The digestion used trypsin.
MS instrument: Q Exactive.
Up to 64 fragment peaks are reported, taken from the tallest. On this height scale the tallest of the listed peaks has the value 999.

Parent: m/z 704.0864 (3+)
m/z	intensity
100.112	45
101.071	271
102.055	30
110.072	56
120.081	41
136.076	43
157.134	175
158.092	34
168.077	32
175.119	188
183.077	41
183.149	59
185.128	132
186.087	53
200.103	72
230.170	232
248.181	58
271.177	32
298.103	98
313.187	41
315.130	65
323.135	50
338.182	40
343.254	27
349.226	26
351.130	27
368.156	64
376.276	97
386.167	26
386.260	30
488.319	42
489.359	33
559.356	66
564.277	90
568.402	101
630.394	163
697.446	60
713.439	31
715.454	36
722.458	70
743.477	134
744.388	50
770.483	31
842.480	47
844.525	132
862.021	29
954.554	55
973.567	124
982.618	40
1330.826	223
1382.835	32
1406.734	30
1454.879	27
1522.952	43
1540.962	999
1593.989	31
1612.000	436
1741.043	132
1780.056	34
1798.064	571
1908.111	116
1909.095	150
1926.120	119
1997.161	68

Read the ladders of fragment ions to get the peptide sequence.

The 3+ precursor ion, m/z 704.0864, has neutral mass 2109.237 Da.

y ions in order from the C-terminus, measured from water plus a proton (19.018):
y1 175.119: +156.101 = R
y(n) 488.319: +313.200 = a gap, not read here
y(n) 559.356: +71.037 = A
y(n) 630.394: +71.038 = A
y(n) 743.477: +113.083 = L/I
y(n) 844.525: +101.048 = T
y(n) 973.567: +129.042 = E
y(n) 1330.826: +357.259 = K(+229.16)
y(n) 1540.962: +210.136 = a gap, perhaps L/I + P
y(n) 1612.000: +71.038 = A
y(n) 1741.043: +129.043 = E
y(n) 1798.064: +57.021 = G
y(n) 1926.120: +128.056 = Q
y(n) 1997.161: +71.041 = A
From the final y ion to the full peptide (MH+): 113.08 = L/I

b series (read from the N-terminus; start 1.007, a proton):
b2 185.128: +184.121 = a gap, perhaps A + L/I
b3 313.187: +128.059 = Q

So far the sequence reads LAQGEA<gap 210.136>K[TMT6plex]ETLAA<gap 313.200>R, with masses in place of the unread parts. Each L may be isoleucine.

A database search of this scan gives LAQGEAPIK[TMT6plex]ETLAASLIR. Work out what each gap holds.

- PI: calculated 210.137, observed 210.136
- SLI: calculated 313.200, observed 313.200
Whole peptide: calculated 2109.236 Da, measured 2109.237.

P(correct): 0.99
Peak identities: 175.119 y1; 488.319 y4; 559.356 y5; 630.394 y6; 743.477 y7; 844.525 y8; 973.567 y9; 1330.826 y10; 722.458 y11 2+; 1540.962 y12; 1612.000 y13; 1741.043 y14; 1798.064 y15; 1926.120 y16; 1997.161 y17; 185.128 b2; 313.187 b3; 158.092 y1-NH3; 271.177 y2-NH3; 1522.952 y12-H2O; 1593.989 y13-H2O; 862.021 y14-H2O 2+; 1780.056 y15-H2O; 1908.111 y16-H2O; 1909.095 y16-NH3; 954.554 y16-H2O 2+; 157.134 a2; 186.087 internal QG; 200.103 internal AQ; 315.130 internal QGE; 386.167 internal AQGE; 568.402 internal PIK[TMT6plex]; 697.446 internal PIK[TMT6plex]E; 101.071 imm(Q); 102.055 imm(E); 230.170 cleaved tag